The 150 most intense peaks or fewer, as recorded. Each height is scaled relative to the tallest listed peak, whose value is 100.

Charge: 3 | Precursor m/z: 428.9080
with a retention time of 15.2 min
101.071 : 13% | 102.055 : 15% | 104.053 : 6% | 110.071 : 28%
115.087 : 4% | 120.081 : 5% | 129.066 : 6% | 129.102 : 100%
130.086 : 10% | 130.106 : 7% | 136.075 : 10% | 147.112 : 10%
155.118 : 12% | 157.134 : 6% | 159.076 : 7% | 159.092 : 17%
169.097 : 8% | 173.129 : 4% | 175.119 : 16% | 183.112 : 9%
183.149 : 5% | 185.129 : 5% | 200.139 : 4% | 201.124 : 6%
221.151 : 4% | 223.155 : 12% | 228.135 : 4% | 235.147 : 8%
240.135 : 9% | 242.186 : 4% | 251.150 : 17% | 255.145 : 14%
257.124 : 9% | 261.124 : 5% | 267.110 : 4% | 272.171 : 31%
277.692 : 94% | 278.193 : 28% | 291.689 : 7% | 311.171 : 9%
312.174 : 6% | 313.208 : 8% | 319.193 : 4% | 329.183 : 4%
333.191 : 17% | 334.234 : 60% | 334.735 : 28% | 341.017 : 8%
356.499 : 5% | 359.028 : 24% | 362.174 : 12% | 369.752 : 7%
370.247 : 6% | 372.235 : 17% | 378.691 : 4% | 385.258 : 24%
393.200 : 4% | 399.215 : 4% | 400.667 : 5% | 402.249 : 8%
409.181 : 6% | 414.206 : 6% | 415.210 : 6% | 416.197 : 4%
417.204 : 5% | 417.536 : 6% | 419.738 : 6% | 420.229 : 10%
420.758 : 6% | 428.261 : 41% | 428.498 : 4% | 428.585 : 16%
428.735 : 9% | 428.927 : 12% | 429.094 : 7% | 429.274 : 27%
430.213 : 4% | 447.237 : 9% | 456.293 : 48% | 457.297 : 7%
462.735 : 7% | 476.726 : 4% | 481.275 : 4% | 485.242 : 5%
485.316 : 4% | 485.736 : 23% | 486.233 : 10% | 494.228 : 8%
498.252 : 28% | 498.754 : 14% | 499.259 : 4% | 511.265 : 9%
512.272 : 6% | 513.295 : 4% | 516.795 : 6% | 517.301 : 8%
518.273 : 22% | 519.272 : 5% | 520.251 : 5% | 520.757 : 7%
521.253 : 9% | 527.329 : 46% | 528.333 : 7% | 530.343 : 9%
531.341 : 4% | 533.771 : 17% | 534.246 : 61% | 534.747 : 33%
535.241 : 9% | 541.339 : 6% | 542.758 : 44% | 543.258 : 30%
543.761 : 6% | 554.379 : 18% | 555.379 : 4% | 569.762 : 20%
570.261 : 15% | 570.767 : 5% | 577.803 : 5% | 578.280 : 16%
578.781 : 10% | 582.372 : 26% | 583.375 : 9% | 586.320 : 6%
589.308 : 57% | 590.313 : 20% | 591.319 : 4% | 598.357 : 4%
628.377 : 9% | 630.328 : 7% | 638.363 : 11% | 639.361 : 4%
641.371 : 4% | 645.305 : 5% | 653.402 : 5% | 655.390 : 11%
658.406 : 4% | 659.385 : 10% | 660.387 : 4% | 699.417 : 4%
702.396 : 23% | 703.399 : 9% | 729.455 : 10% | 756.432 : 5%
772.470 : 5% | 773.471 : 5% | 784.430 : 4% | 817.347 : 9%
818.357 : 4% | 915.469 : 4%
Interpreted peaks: 175.12 = y1 +R | 272.17 = y2 +P | 385.26 = y3 +L | 456.29 = y4 +A | 527.33 = y5 +A | 655.39 = y6 +Q | 784.43 = y7 +E | 915.47 = y8 +M | 586.32 = y10^2 +KQ | 242.19 = b2 +LK | 370.25 = b3 +Q | 251.15 = b4^2 +M | 630.33 = b5 +E | 415.21 = b7^2 +QA | 255.15 = y2-NH3 | 638.36 = y6-NH3 | 577.80 = y10-NH3^2 | 101.07 = imm(Q) | 102.06 = imm(E) | 104.05 = imm(M) | 457.30 = y4 M+1 | 528.33 = y5 M+1 | 639.36 = y6-NH3 M+1
Interpretation: LKQMEQAALPR (prob. 99%)
PTMs: none | Share of listed intensity explained: 16% | Taxon: Akkermansia muciniphila
Likely also present: SRKPIIAANWK/3 at m/z 428.59, with 147.11 = y1 | 333.19 = y2 | 372.24 = b3 | 447.24 = y3 | 518.27 = y4 | 582.37 = b5 | 589.31 = y5 | 702.40 = y6

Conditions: Sampled organism(s): Akkermansia muciniphila ATCC BAA-835. Recorded for this sample: strain: MucT (ATCC BAA-835); material: cells; medium: basal medium; treatment: vehicle control; time: 21 h. Digestion of the proteins employed trypsin. For these measurements the instrument was Orbitrap Exploris 480 and fragmentation was done by HCD.